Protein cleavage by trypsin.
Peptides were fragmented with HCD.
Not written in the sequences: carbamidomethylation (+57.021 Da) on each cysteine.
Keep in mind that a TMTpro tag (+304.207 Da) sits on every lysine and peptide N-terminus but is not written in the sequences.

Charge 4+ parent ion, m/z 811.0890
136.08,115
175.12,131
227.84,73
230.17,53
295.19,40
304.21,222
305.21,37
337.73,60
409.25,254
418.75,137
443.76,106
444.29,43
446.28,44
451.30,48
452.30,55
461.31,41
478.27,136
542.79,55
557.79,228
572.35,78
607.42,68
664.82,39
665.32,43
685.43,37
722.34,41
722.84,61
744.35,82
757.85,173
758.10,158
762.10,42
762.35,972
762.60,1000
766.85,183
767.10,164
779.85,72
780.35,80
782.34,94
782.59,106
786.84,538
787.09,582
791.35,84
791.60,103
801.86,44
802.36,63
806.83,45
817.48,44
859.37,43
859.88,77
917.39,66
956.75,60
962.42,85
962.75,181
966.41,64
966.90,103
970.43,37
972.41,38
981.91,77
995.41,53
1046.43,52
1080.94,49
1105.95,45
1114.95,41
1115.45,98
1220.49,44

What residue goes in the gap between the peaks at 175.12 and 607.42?
Peak-to-peak difference 432.30; matches lysine (K) with a TMTpro tag, residue mass 432.30.

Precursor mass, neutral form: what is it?
That works out to 3240.327 Da: (m/z − 1.00728) × 4.

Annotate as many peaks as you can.
175.12 y1 | 607.42 y2 | 304.21 y2++ | 418.75 y4++ | 557.79 y6++ | 744.35 y9++ | 801.86 y10++ | 859.37 y11++ | 461.31 b1 | 295.19 b2++ | 817.48 b4 | 409.25 b4++ | 572.35 b2-NH3 | 685.43 b3-NH3 | 443.76 b5-H3PO4++ | 806.83 parent-NH3++++ | 136.08 imm Y | 305.21 whole tag | 802.36 y10++ isotope | 859.88 y11++ isotope

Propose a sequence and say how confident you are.
* RQIDS[Phospho]S[Phospho]EEDDDEEDYDNDKR (prob. 0.99)

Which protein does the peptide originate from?
Chromodomain-helicase-DNA-binding protein 1 (CHD1, O14646), residues 211 to 230.

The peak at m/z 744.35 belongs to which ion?
m/z 744.35 is assigned as y9++, that is, the last 9 residues (EEDYDNDKR), charge 2+.

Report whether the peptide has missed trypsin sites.
2: after R1 and K19.

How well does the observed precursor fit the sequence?
A theoretical m/z of 811.0889 puts the error at +0.1 ppm.